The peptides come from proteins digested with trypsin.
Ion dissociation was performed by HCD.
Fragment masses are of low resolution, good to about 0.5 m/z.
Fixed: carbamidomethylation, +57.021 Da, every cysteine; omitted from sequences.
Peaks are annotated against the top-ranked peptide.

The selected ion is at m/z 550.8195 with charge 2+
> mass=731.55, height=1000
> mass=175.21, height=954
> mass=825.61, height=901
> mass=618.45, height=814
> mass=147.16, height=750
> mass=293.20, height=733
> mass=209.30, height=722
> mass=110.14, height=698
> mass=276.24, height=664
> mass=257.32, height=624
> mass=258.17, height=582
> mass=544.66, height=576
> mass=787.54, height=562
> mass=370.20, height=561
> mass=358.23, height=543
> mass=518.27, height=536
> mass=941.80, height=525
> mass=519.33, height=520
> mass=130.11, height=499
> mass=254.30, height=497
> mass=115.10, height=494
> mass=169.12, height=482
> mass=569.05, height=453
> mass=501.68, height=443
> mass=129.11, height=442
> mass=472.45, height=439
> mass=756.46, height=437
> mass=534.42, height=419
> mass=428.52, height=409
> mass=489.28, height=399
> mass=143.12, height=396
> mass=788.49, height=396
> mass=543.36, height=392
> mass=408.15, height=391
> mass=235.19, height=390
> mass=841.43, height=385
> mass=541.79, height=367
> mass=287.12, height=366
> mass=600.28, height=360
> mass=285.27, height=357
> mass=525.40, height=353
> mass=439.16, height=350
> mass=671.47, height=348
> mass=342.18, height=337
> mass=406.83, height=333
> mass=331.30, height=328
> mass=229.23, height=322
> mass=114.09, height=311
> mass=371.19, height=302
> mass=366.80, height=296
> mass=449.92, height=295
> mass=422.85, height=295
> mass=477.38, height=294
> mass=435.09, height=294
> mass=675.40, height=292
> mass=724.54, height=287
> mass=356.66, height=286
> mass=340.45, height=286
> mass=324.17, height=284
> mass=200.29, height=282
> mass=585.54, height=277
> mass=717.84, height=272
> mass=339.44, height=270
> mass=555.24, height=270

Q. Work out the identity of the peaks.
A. [(147.16, "y1"), (276.24, "y2"), (618.45, "y5"), (731.55, "y6"), (422.85, "y7^2+"), (143.12, "b2"), (257.32, "b3"), (370.20, "b4"), (825.61, "b8"), (115.10, "a2"), (229.23, "a3"), (541.79, "prec-18^2+")]

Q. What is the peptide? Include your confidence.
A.
* AANIIVKDEK [99%]

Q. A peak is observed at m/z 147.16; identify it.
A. Ion y1 is the peak at m/z 147.16: the last residue (K), charge 1+.

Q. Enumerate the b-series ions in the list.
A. b2, b3, b4 and b8.